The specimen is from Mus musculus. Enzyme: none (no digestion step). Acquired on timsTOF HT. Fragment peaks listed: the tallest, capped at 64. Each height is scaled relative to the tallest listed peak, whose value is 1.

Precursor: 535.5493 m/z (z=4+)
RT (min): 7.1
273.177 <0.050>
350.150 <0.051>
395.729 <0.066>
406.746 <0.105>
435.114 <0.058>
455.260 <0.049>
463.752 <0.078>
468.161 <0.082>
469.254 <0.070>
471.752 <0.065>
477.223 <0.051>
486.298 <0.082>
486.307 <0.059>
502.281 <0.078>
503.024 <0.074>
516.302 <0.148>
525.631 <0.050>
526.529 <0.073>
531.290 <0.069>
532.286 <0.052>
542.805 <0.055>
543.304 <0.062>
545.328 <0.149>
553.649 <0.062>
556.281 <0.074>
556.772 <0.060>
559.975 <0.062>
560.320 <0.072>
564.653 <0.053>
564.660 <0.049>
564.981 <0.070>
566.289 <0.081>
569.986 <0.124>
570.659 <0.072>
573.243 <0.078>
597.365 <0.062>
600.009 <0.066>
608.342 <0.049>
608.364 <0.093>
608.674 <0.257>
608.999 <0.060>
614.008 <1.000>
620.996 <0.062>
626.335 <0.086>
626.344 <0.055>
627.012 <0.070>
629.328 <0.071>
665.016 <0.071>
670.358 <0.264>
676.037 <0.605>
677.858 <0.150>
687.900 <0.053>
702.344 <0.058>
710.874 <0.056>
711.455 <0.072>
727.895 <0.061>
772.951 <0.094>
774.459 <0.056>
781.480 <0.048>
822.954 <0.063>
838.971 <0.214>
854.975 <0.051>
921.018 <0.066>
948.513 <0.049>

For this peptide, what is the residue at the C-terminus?
Asparagine, i.e. N.

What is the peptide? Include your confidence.
LWYSSKRKYDTPKPKKN
Est. probability: 99%
Lower-ranked matches: none close

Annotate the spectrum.
455.260 y8-H2O(2+); 486.307 y4; 516.302 b8-H2O(2+); 531.290 p-NH3(4+); 597.365 y5-NH3; 614.008 y15(3+); 627.012 b15(3+); 676.037 y16(3+); 687.900 y11(2+); 711.455 y6; 838.971 y14(2+)

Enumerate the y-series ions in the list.
y4, y6, y11, y14, y15 and y16.

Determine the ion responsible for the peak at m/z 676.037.
The ion y16(3+) accounts for m/z 676.037: the last 16 residues (WYSSKRKYDTPKPKKN), charge 3+.